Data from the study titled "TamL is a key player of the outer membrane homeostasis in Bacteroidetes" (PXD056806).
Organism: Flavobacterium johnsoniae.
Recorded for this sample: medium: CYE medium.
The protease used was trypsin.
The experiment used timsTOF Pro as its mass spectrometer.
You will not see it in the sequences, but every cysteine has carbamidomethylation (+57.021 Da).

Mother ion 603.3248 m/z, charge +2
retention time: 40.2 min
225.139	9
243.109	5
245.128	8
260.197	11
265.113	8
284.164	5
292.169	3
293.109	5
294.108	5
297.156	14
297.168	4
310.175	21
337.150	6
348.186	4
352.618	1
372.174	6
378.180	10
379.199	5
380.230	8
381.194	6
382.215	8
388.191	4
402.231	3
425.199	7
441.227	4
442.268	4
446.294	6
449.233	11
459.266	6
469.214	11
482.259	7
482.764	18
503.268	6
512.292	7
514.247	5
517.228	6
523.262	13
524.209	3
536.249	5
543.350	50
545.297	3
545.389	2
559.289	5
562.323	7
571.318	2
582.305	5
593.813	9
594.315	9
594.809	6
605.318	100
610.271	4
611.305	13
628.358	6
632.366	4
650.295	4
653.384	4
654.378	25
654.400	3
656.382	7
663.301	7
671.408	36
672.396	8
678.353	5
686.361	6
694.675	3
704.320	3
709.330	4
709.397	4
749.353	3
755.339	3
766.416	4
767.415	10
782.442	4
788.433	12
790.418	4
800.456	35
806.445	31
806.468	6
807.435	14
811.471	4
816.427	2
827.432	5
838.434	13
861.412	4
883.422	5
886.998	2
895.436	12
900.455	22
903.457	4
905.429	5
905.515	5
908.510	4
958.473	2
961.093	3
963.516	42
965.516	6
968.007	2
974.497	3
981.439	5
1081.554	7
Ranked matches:
* EIYEQPSVIK | 99%
Modified residues: none; Monoisotopic mass: 1204.6340 Da; Share of listed intensity explained: 28%; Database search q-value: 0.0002; Source protein: Glutamine--fructose-6-phosphate aminotransferase [isomerizing] (glmS, A0A1M5R4V5); Order taken from the database: E1-I2, S7-V8, I9-K10
Explained peaks: 260.197 is y2; 388.191 is b3-H2O; 446.294 is y4; 482.259 is y8²⁺; 517.228 is b4-H2O; 543.350 is y5; 594.315 is precursor-H2O²⁺; 594.809 is precursor-NH3²⁺; 654.378 is y6-NH3; 663.301 is b5; 671.408 is y6; 782.442 is y7-H2O; 800.456 is y7; 963.516 is y8
Further peaks fit a co-eluting peptide: GANGVIMITSNK [z=2] - 243.109 is b3; 348.186 is y3; 449.233 is y4; 562.323 is y5; 806.445 is y7; 905.515 is y8